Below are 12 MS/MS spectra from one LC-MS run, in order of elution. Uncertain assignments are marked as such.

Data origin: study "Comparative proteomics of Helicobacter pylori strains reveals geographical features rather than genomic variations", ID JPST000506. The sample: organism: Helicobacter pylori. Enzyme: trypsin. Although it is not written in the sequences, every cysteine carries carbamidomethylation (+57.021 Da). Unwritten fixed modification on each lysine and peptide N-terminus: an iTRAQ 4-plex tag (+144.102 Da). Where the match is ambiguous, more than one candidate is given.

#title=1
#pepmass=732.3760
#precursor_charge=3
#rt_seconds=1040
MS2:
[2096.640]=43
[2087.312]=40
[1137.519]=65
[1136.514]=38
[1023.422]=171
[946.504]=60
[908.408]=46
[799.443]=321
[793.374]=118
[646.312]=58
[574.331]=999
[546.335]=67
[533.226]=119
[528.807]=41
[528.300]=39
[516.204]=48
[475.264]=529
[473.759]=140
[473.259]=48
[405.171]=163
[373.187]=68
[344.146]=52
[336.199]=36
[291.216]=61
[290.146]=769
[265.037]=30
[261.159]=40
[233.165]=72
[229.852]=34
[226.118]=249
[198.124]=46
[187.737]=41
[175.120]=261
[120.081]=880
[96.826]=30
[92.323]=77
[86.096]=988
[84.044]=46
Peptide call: TTQVPQFILDDFIQN[Deamidated]DR
Match probability: 99%
Other candidates: none in contention
Chemical formula: C95[13C]3H151N24[15N]O32; Precursor mass error: +1.5 ppm; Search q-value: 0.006; Order not fixed by the main ion series: T1-Q3, P5-Q6
Fragment assignments:
- 84.04: imm(Q-NH3)
- 86.10: imm(L/I)
- 120.08: imm(F)
- 175.12: y1
- 198.12: int. PQ-CO
- 226.12: int. PQ
- 233.17: int. FI-CO
- 261.16: int. FI
- 290.15: y2
- 344.15: int. LDD
- 373.19: int. PQF
- 405.17: y3
- 475.26: b3
- 516.20: y4-NH3
- 533.23: y4
- 546.34: a4
- 574.33: b4
- 646.31: y5
- 793.37: y6
- 799.44: b6
- 908.41: y7
- 946.50: b7
- 1023.42: y8
- 1136.51: y9

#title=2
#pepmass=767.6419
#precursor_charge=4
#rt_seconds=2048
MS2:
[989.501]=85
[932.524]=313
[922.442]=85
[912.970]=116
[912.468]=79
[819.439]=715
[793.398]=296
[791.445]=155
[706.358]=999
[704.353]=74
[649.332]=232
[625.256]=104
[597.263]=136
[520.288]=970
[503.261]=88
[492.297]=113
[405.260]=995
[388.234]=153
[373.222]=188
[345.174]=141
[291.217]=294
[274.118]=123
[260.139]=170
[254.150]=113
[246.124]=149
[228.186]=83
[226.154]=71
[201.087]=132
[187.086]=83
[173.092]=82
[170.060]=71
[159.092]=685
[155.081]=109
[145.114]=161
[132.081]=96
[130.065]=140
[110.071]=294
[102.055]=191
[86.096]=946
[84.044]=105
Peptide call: QGDRSSQSPAGETASISSVSASAEGAVNK isolated at M+1
Match probability: 60%
Other candidates: TLGM[Oxidation]GSFGRVMLVRHQETGGHYAMK, probability 5%
Another sequence also explains some of the peaks.
Fragment assignments (top candidate):
- 84.04: imm(E-H2O)
- 86.10: imm(L/I)
- 102.06: imm(E)
- 291.22: y1
- 345.17: int. SVSA
- 388.23: y2-NH3
- 405.26: y2

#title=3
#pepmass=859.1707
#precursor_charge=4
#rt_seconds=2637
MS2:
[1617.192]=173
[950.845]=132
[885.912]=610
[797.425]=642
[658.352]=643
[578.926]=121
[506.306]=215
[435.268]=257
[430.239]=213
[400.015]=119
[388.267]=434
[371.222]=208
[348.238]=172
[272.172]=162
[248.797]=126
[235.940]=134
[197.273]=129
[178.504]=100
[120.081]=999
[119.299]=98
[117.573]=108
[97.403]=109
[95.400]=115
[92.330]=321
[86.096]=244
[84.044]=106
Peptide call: VADLDPSFHDLTEADFQETFNVGSFASGK isolated at M+1
Match probability: 85%
Other candidates: none in contention
Chemical formula: C148[13C]6H226N36[15N]2O51; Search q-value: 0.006; Order not fixed by the main ion series: V1-D3, L4-D5, P6-D15, F16-V22, G23-F25, G28-K29
Fragment assignments:
- 84.04: imm(E-H2O)
- 86.10: imm(L/I)
- 120.08: imm(F)
- 348.24: y2
- 430.24: b3
- 435.27: y3
- 506.31: y4
- 658.35: b5
- 797.43: y7
- 885.91: b15²⁺

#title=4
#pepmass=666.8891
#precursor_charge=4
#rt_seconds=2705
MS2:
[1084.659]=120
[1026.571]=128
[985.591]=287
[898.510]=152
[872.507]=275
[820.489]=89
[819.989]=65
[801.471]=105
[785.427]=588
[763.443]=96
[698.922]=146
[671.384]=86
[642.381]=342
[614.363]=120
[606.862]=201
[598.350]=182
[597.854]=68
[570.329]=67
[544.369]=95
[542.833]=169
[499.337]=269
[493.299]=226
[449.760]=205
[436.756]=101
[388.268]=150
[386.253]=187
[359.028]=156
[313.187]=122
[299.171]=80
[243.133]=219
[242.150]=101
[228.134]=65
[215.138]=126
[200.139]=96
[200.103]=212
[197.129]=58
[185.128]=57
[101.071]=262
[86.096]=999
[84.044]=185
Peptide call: LQLN[Deamidated]GNLQLELAQVLAQERPK
Match probability: 99%
Other candidates: none in contention
Chemical formula: C112[13C]6H202N32[15N]2O35; Precursor mass error: +2.2 ppm; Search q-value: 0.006; Order not fixed by the main ion series: L1-Q2, Q17-E18, P20-K21
Fragment assignments:
- 84.04: imm(E-H2O)
- 86.10: imm(L/I)
- 101.07: imm(Q)
- 185.13: int. LA
- 200.10: int. AQ
- 200.14: int. NL-CO
- 215.14: int. LE-CO
- 228.13: int. NL
- 242.15: int. QL
- 243.13: int. LE
- 299.17: int. AQV
- 313.19: int. LAQ
- 386.25: b2
- 388.27: y2
- 436.76: y6²⁺
- 493.30: y7²⁺
- 499.34: b3
- 542.83: y8²⁺
- 544.37: y3
- 597.85: y9-H2O²⁺
- 598.35: y9-NH3²⁺
- 606.86: y9²⁺
- 614.36: b4
- 642.38: y10²⁺
- 671.38: b5
- 698.92: y11²⁺
- 763.44: y12²⁺
- 785.43: b6
- 801.47: y5
- 819.99: y13²⁺
- 820.49: y13²⁺ M+1
- 872.51: y6
- 898.51: b7
- 985.59: y7
- 1026.57: b8
- 1084.66: y8

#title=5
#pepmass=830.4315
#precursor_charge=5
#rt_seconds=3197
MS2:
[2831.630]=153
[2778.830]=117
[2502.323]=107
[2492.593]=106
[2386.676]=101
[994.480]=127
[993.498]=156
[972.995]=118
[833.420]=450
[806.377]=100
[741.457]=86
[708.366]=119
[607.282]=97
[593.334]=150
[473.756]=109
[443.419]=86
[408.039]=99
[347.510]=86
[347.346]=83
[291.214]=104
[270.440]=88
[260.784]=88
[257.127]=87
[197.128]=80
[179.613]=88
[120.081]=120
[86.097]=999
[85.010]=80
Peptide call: FAGDLGQLVAGQIMQSPAGQTQQGQALAATAN[Deamidated]GIDSNTK isolated at M+1
Match probability: 55%
Other candidates: none in contention
Fragment assignments:
- 86.10: imm(L/I)
- 120.08: imm(F)
- 291.21: y1
- 593.33: y4
- 708.37: y5
- 833.42: b7
- 993.50: y8

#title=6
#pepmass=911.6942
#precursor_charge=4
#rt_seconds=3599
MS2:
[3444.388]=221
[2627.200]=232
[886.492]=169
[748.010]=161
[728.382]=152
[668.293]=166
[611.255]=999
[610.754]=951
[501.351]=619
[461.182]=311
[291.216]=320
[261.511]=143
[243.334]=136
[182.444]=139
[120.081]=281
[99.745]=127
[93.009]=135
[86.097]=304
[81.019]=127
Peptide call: MYHDDDLADLVFPSSATADTSIFAGQNDPLK isolated at M+1
Match probability: 50%
Other candidates: MYHDDDLADLVFPSSATADTSIFAGQN[Deamidated]DPLK, probability 10%
Deamidation and a 13C precursor both add about 1 Da.
Fragment assignments (top candidate):
- 86.10: imm(L/I)
- 120.08: imm(F)
- 291.22: y1
- 461.18: b6²⁺
- 501.35: y3
- 610.75: b9²⁺
- 611.26: b9²⁺ M+1

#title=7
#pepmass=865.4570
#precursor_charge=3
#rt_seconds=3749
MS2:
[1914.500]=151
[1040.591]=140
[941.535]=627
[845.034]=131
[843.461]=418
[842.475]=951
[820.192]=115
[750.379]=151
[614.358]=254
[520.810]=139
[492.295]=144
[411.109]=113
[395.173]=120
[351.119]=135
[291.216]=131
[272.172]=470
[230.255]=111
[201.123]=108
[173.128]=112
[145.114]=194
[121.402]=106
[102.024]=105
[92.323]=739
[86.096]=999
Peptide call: ILGADLDVVM[Oxidation]SLNNLDEESNK isolated at M+1
Match probability: 80%
Other candidates: none in contention
Fragment assignments:
- 86.10: imm(L/I)
- 173.13: int. SL-CO
- 201.12: int. SL
- 291.22: y1
- 492.30: y3
- 614.36: b5
- 750.38: y5
- 842.48: b7
- 941.54: b8
- 1040.59: b9

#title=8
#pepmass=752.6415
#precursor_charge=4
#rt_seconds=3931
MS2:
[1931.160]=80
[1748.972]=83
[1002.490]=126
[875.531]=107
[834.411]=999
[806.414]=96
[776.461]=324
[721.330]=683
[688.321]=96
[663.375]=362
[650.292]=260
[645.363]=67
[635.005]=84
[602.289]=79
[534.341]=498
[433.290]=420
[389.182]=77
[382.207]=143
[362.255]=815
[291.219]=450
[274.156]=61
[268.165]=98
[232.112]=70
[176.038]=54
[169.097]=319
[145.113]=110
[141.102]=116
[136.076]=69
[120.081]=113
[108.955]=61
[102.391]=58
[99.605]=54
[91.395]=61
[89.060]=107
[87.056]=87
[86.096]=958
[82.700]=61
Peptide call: EN[Deamidated]NFALPAVNCVGTDSINAVLETAAK
Match probability: 80%
Other candidates: ENN[Deamidated]FALPAVNCVGTDSINAVLETAAK, probability 15%
The doubt is over which residue is modified.
Fragment assignments (top candidate):
- 86.10: imm(L/I)
- 87.06: imm(N)
- 120.08: imm(F)
- 141.10: int. PA-CO
- 169.10: int. PA
- 268.17: int. PAV
- 274.16: b1
- 291.22: y1
- 362.26: y2
- 382.21: int. PAVN
- 389.18: b2
- 433.29: y3
- 534.34: y4
- 645.36: y5-H2O
- 650.29: b4
- 663.38: y5
- 721.33: b5
- 776.46: y6
- 806.41: a6
- 834.41: b6
- 875.53: y7
- 1002.49: b8

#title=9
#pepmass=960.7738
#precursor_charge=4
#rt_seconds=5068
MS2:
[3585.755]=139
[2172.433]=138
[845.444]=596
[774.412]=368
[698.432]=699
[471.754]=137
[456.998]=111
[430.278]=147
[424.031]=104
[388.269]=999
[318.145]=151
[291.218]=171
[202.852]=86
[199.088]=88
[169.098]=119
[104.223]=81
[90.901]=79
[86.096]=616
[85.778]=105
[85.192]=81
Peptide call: TIATENAPAAIGPYVQGVDLGNMIITSGQIPVNPK isolated at M+2
Match probability: 45%
Other candidates: TIATENAPAAIGPYVQGVDLGN[Deamidated]MIITSGQIPVNPK isolated at M+1, probability 10%
Deamidation and a 13C precursor both add about 1 Da.
Fragment assignments (top candidate):
- 86.10: imm(L/I)
- 169.10: int. AP
- 291.22: y1
- 318.15: int. GPY
- 388.27: y2
- 430.28: b3
- 698.43: y5
- 774.41: b6
- 845.44: b7

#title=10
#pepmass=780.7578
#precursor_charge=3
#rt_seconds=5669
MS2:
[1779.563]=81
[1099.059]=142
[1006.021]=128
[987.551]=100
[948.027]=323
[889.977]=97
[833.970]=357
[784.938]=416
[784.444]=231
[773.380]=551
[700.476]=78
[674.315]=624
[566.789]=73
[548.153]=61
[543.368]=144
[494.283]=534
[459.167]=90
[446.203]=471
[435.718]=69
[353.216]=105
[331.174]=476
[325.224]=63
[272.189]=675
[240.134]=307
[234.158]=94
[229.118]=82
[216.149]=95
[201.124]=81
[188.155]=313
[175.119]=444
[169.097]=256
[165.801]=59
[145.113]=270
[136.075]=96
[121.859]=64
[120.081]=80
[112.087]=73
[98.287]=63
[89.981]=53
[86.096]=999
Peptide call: AN[Deamidated]DIDVPAALIDSEIDVLRR
Match probability: 90%
Other candidates: none in contention
Chemical formula: C98[13C]3H170N27[15N]O35; Precursor mass error: +2.6 ppm; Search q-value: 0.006; Order not fixed by the main ion series: I4-D5, P7-D12, S13-D16, V17-R19
Fragment assignments:
- 86.10: imm(L/I)
- 112.09: imm(R-NH3)
- 169.10: int. PA
- 175.12: y1
- 188.16: a1
- 201.12: int. DI-CO
- 216.15: b1
- 229.12: int. DI
- 240.13: int. PAA
- 272.19: y4²⁺
- 331.17: b2
- 353.22: int. PAAL
- 446.20: b3
- 494.28: y8²⁺
- 543.37: y4
- 674.32: b5
- 773.38: b6
- 784.44: y14²⁺
- 833.97: y15²⁺
- 948.03: y17²⁺
- 987.55: y8

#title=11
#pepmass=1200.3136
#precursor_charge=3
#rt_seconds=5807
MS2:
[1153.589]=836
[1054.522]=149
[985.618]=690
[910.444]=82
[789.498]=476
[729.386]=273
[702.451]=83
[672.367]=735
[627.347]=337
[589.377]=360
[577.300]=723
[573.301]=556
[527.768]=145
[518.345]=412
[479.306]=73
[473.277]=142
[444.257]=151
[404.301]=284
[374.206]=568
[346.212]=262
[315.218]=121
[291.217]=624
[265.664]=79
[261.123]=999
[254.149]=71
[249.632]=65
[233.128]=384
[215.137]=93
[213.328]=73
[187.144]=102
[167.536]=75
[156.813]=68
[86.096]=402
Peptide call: GIEEVGPNNVPYIVATITSN[Deamidated]SAGGQPVSLANLK
Match probability: 50%
Other candidates: GIEEVGPNNVPYIVATITSNSAGGQPVSLANLK isolated at M+1, probability 30%; GIEEVGPNNVPYIVATITSNSAGGQ[Deamidated]PVSLANLK, probability 10%
Deamidation and a 13C precursor both add about 1 Da.
Fragment assignments (top candidate):
- 86.10: imm(L/I)
- 187.14: int. TI-CO
- 215.14: int. TI
- 233.13: int. PY-CO
- 254.15: int. VGP
- 261.12: int. PY
- 291.22: y1
- 315.22: b2
- 374.21: int. PYI
- 404.30: y2
- 444.26: b3
- 473.28: int. VPYI
- 518.35: y3
- 573.30: b4
- 589.38: y4
- 672.37: b5
- 702.45: y5
- 729.39: b6
- 789.50: y6
- 985.62: y8
- 1054.52: b9
- 1153.59: b10

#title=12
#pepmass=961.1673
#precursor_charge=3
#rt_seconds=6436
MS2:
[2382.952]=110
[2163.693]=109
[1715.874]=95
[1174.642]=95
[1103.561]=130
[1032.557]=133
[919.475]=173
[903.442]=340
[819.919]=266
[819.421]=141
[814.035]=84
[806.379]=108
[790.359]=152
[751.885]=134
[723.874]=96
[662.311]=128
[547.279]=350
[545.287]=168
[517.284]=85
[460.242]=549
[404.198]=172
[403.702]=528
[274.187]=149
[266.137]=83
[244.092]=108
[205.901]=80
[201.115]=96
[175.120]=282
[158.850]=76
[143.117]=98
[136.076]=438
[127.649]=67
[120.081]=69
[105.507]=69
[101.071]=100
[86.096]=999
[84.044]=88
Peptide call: RN[Deamidated]DFQLIGIQDGYLSLLQDSGEVR
Match probability: 90%
Other candidates: RNDFQ[Deamidated]LIGIQDGYLSLLQDSGEVR, probability 5%
The doubt is over which residue is modified.
Chemical formula: C123[13C]3H201N34[15N]O42; Precursor mass error: +2.1 ppm; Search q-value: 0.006; Order not fixed by the main ion series: R1-D3, F4-Q5, I9-G12, Y13-L14, S15-L16, S20-E22
Fragment assignments (top candidate):
- 84.04: imm(E-H2O)
- 86.10: imm(L/I)
- 101.07: imm(Q)
- 120.08: imm(F)
- 136.08: imm(Y)
- 175.12: y1
- 244.09: int. QD
- 266.14: b3²⁺
- 274.19: y2
- 403.70: b5²⁺
- 460.24: b6²⁺
- 545.29: b8²⁺
- 547.28: y5
- 662.31: y6
- 751.89: b12²⁺
- 790.36: y7
- 806.38: b5
- 903.44: y8
- 919.48: b6
- 1032.56: b7
- 1103.56: y10